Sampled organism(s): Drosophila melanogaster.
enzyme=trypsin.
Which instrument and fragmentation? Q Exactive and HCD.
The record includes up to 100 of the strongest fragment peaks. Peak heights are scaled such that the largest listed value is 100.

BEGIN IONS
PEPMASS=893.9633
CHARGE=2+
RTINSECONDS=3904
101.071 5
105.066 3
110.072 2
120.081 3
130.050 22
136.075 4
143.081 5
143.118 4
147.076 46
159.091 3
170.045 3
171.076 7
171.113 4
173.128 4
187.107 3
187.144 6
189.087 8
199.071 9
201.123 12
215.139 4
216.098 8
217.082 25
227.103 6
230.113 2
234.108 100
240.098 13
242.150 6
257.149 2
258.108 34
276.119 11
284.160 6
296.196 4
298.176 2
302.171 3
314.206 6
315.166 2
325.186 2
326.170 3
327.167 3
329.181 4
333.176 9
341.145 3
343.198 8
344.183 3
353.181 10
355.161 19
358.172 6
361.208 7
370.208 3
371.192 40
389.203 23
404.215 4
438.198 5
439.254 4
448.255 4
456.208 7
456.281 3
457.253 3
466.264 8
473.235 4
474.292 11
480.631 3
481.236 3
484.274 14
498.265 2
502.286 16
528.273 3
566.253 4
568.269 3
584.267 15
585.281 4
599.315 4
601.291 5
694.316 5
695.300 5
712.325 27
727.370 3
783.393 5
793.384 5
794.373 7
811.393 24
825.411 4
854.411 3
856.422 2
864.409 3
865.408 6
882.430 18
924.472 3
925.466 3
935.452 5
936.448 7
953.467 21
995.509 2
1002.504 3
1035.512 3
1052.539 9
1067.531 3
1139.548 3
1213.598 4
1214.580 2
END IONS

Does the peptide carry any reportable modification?
No, none.

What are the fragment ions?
[(101.071, "imm Q"), (130.050, "y1-NH3"), (143.081, "internal AA"), (143.118, "internal VA-CO"), (147.076, "y1"), (171.076, "b2-H2O"), (171.113, "internal VA"), (173.128, "internal SL-CO"), (187.107, "internal VS"), (189.087, "b2"), (201.123, "internal SL"), (216.098, "y2-H2O"), (217.082, "y2-NH3"), (227.103, "internal PE"), (230.113, "internal QT"), (234.108, "y2"), (242.150, "internal VAA"), (258.108, "b3-H2O"), (276.119, "b3"), (284.160, "internal TSL-H2O"), (296.196, "internal SLL-H2O"), (302.171, "internal TSL"), (314.206, "internal SLL"), (315.166, "y3-H2O"), (329.181, "internal AAVS"), (333.176, "y3"), (355.161, "internal PEQ"), (358.172, "internal QTQ"), (361.208, "a4"), (370.208, "internal QVAA"), (371.192, "b4-H2O"), (389.203, "b4"), (404.215, "y4"), (456.208, "internal PEQT"), (474.292, "a5"), (484.274, "b5-H2O"), (502.286, "b5"), (584.267, "internal PEQTQ"), (712.325, "internal PEQTQQ"), (1067.531, "b10-H2O"), (1213.598, "b11")]

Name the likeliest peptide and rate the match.
STSLLPEQTQQVAAVSQ
Reliability: 99%